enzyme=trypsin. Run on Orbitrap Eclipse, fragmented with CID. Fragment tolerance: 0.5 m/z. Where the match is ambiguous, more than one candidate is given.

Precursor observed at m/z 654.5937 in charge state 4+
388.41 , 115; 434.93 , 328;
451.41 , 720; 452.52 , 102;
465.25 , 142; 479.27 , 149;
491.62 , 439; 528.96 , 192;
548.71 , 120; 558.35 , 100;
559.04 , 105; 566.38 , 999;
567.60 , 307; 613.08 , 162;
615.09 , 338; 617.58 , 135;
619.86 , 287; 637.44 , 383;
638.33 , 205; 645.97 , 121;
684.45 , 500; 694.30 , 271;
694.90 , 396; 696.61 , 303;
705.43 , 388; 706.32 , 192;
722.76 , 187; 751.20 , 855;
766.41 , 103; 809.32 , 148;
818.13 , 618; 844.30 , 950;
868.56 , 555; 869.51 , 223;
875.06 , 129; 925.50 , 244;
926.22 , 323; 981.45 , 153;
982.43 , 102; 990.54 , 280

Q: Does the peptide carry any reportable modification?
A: Yes, the peptide has a TMTpro tag on the N-terminus and a TMTpro tag on K16.

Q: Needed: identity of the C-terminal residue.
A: Lysine, symbol K.

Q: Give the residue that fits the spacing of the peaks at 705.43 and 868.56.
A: A difference of 163.13 is observed; it matches tyrosine (Y), residue mass 163.06.

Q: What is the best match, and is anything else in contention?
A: [TMTpro]-ITDAYLDQYLWYEADK[TMTpro], probability 0.99

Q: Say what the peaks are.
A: y(2) = 566.38, b(11)++ = 844.30, b(10)++ = 751.20, y(1) = 451.41, y(10)++ = 818.13, b(5) = 868.56, b(4) = 705.43, y(3) = 637.44, y(7)++ = 615.09, y(8)++ = 696.61, b(9)++ = 694.30, b(12)++ = 925.50, b(5) isotope = 869.51, y(3) isotope = 638.33, b(4) isotope = 706.32, b(8)++ = 613.08, y(5)++ = 465.25, y(4) = 766.41, y(1) isotope = 452.52, y(6)++ = 558.35

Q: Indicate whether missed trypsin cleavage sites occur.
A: No.

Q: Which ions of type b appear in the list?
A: b4, b5, b8, b9, b10, b11 and b12.